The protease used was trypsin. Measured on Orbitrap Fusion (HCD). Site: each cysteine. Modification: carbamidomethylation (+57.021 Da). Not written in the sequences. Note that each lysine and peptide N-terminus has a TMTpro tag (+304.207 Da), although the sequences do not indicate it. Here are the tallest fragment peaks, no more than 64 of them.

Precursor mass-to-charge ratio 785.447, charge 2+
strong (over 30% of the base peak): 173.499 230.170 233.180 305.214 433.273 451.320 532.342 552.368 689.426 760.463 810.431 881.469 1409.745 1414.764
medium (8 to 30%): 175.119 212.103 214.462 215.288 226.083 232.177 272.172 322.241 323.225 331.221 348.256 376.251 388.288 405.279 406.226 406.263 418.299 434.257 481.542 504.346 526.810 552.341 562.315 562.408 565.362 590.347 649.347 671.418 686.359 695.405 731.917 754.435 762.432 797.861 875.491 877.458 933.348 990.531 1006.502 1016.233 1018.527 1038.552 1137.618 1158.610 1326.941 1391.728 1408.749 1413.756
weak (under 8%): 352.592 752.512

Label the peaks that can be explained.
m/z 451.320: y1
m/z 552.368: y2
m/z 689.426: y3
m/z 760.463: y4
m/z 875.491: y5
m/z 1038.552: y6
m/z 1137.618: y7
m/z 433.273: b1
m/z 532.342: b2
m/z 695.405: b3
m/z 810.431: b4
m/z 881.469: b5
m/z 1018.527: b6
m/z 671.418: y3-H2O
m/z 405.279: a1
m/z 504.346: a2
m/z 990.531: a6
m/z 305.214: tag ion

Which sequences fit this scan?
QVYDAHTK [near certain, 99%]

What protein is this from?
Caveolin-1 (Cav1, P41350), residues 40 to 47 (shared; other genes: 2).

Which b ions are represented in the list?
b1, b2, b3, b4, b5 and b6.